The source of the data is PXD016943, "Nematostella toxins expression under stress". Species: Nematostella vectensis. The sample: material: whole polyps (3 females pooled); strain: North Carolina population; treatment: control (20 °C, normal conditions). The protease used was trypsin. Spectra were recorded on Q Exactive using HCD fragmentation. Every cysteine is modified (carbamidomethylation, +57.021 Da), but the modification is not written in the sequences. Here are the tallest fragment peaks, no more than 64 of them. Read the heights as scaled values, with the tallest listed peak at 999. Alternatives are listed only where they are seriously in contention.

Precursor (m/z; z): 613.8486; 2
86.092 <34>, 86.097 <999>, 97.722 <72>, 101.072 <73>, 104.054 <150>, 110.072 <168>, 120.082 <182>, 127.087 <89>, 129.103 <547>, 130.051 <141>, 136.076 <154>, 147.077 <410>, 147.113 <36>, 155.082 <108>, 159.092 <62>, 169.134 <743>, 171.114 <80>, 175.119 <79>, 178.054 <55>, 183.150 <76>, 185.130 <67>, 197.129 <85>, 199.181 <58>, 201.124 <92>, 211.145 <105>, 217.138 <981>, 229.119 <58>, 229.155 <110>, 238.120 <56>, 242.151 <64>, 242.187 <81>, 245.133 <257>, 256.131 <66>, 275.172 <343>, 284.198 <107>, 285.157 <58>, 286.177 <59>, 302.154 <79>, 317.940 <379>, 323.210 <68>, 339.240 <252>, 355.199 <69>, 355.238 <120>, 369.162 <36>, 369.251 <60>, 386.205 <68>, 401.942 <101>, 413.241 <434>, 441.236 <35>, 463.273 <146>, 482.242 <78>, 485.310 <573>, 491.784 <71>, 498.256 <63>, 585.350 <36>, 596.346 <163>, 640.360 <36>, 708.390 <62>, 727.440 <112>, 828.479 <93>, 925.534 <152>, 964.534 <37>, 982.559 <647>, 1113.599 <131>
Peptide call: IMGPTIEPIKQ
Match probability: 0.99
Runners-up: n/a
Calculated monoisotopic mass: 1225.6740 Da | Share of listed intensity explained: 59% | Cleavages seen: 8 of 10 | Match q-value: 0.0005 | Protein: Neurexin-4 (NEMVEDRAFT_v1g240263, A7RRW5) | Location: 1038-1048 | Taxon: Nematostella vectensis | Order taken from the database: I6-E7, P8-I9
Fragment ions: {"immonium L/I": 86.097, "a2+": 217.138, "y9+": 982.559, "y4+": 485.310, "y1+": 147.077, "y2+": 275.172, "b2+": 245.133, "int PIK": 339.240, "y5-H2O+": 596.346, "y8+": 925.534, "immonium M": 104.054, "y8++": 463.273, "y1-NH3+": 130.051, "y10+": 1113.599, "y6+": 727.440, "int GP": 155.082, "int PI": 211.145, "y7+": 828.479, "int GP-CO": 127.087, "int IK": 242.187, "b3+": 302.154, "b5-H2O+": 482.242, "int PI-CO": 183.150, "immonium Q": 101.072, "y9++": 491.784, "int GPT": 256.131, "int GPT-H2O": 238.120, "int PTIE": 441.236}